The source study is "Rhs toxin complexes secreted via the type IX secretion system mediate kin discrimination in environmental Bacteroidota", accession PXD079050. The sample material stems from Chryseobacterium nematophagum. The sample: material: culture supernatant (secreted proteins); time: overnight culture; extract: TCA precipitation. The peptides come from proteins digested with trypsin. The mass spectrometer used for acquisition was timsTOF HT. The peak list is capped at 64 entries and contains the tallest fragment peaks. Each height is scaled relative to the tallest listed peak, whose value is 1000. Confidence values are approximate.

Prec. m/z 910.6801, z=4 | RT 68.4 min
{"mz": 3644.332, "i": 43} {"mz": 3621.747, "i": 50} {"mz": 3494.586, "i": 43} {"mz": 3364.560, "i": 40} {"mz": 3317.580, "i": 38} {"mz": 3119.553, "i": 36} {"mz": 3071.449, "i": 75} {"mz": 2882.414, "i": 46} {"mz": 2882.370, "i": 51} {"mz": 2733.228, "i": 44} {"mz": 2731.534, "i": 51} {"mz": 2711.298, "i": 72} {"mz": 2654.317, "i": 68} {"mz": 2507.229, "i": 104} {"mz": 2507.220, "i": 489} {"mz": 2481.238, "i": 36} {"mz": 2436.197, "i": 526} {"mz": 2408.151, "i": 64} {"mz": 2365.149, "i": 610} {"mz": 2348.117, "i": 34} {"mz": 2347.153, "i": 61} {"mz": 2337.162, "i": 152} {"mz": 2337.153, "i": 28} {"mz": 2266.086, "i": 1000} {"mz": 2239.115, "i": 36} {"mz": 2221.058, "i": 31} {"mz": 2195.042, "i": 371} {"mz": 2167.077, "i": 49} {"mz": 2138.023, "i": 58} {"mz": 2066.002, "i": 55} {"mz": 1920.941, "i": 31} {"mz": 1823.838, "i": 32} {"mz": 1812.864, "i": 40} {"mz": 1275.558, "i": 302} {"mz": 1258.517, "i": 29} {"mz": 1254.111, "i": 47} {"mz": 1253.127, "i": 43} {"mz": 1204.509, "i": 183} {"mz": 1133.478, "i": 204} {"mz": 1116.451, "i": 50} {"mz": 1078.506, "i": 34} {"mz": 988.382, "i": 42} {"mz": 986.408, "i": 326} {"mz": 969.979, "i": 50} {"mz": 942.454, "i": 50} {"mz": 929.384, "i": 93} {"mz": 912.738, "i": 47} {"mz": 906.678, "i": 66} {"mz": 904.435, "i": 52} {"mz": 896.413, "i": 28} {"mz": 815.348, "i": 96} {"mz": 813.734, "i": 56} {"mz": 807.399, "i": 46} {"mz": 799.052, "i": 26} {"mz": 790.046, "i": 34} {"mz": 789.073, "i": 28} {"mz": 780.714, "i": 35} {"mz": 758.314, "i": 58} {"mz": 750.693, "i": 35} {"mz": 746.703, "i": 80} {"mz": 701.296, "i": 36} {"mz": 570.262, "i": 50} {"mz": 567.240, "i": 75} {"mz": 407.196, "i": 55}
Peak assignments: y3+ at 407.196; y10++ at 567.240; y4+ at 570.262; y5+ at 701.296; y6+ at 758.314; y7+ at 815.348; b24+++ at 904.435; y8+ at 929.384; b25+++ at 942.454; y9+ at 986.408; b29+++ at 1078.506; y10-NH3+ at 1116.451; y10+ at 1133.478; y11+ at 1204.509; b22++ at 1254.111; y12-NH3+ at 1258.517; y12+ at 1275.558; b16-NH3+ at 1920.941; b17+ at 2066.002; b18+ at 2195.042; b19+ at 2266.086; a20+ at 2337.153; b20-H2O+ at 2347.153; b20-NH3+ at 2348.117; b20+ at 2365.149; b21+ at 2436.197; b22+ at 2507.220; b23+ at 2654.317; b24+ at 2711.298; b26+ at 2882.370; b30+ at 3364.560
Match: AVWKEEDLKDHWESAIQEAVAAFGNGGMYMEK, probability 90%
Elemental formula: C162H239N41O51S2; Precursor error: +2.8 ppm; Explained intensity: 76%; Bond coverage: 14 of 31; Species: Chryseobacterium nematophagum; Residues whose order the peaks leave open: A1-Q17, E31-K32